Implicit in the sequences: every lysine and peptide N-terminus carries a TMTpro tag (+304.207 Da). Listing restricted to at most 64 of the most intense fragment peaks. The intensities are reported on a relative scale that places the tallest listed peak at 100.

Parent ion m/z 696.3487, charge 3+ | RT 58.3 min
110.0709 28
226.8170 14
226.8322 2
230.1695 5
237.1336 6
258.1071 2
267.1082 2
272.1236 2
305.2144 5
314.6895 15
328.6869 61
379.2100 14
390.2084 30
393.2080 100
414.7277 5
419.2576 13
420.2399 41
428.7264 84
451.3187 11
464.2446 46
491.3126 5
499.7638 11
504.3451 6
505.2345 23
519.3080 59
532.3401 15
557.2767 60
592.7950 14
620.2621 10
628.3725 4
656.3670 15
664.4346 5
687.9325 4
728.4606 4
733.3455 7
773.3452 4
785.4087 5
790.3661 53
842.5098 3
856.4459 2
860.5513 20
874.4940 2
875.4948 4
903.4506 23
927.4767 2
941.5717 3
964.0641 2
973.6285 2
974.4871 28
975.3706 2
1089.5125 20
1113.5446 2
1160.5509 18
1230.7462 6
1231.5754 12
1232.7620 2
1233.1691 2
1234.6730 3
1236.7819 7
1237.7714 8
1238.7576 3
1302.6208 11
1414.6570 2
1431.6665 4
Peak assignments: y3 (390.21), y4 (505.23), y5 (620.26), y6 (733.35), y7 (790.37), y8 (903.45), y9 (974.49), y10 (1089.51), y11 (1160.55), y13 (1302.62), y14 (1431.67), b1 (420.24), b2 (519.31), b3 (656.37), b3(2+) (328.69), b4 (785.41), b4(2+) (393.21), b5 (856.45), b5(2+) (428.73), b6 (927.48), b6(2+) (464.24), b7(2+) (499.76), b8 (1113.54), b8(2+) (557.28), b9(2+) (592.80), y7-NH3 (773.35), a2 (491.31), a3 (628.37), internal VH (237.13), internal AAD (258.11), internal HE (267.11), internal EAA (272.12), imm H (110.07), cleaved tag (305.21)
Peptide: DVHEAAADALGLDDSQR (0.99)
PTMs: only the fixed ones; Elemental formula: C80[13C]7H140N24[15N]2O33; Error: -0.4 ppm; Intensity explained: 80%; Neutral mass: 2086.024 Da
Likely co-fragmented peptide: NIPVNVK, charge 2, m/z 696.45; its peaks: y1 (451.32), b2 (532.34), b4 (728.46), y5 (860.55), b6 (941.57), y6 (973.63)

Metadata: Digestion of the proteins employed trypsin. Spectra were acquired on Orbitrap Fusion Lumos.